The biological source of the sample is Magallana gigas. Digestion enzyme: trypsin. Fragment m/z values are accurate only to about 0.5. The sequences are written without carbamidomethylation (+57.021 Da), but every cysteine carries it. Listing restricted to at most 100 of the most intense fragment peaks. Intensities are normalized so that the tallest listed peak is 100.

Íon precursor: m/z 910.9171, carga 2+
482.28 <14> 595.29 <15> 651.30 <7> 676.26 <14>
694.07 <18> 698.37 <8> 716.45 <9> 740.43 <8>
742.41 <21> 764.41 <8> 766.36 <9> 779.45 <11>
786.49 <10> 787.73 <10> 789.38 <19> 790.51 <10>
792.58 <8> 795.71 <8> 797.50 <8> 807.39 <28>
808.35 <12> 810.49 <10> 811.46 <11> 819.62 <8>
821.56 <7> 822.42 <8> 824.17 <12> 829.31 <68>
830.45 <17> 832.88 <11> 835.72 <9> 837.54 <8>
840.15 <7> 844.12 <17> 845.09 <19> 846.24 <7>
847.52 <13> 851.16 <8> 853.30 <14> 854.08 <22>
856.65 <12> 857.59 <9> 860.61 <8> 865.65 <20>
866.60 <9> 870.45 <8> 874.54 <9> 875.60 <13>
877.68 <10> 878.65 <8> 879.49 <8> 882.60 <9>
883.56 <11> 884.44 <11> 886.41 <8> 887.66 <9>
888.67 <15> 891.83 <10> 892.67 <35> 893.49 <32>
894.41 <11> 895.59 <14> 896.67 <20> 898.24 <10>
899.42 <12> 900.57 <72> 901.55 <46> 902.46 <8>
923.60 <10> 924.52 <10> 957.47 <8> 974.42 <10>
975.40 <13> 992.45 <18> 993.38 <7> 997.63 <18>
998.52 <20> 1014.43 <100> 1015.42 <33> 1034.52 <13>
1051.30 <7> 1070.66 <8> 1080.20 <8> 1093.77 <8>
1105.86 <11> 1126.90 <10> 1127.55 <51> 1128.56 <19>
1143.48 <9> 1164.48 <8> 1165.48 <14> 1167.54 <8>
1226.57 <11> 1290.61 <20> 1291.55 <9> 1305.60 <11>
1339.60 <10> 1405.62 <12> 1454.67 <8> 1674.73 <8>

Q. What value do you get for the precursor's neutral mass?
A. Using (m/z − 1.00728) × 2, the mass is 1819.820 Da.

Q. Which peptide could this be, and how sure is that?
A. GVDGSDYINASFIDGYK
Confidence in the match: confident

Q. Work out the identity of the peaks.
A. 482.28 y4, 595.29 y5, 676.26 b7-H2O, 742.41 y6, 789.38 b8-H2O, 790.51 b8-H2O M+1, 807.39 b8, 808.35 b8 M+1, 829.31 y7, 830.45 y7 M+1, 832.88 y15²⁺, 882.60 y16²⁺, 900.57 y8, 901.55 y8 M+1, 974.42 b10-H2O, 975.40 b10-NH3, 992.45 b10, 993.38 b10 M+1, 1014.43 y9, 1015.42 y9 M+1, 1127.55 y10, 1128.56 y10 M+1, 1226.57 b12, 1290.61 y11, 1291.55 y11 M+1, 1339.60 b13, 1405.62 y12, 1454.67 b14, 1674.73 b16

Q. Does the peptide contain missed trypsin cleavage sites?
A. Count: 0.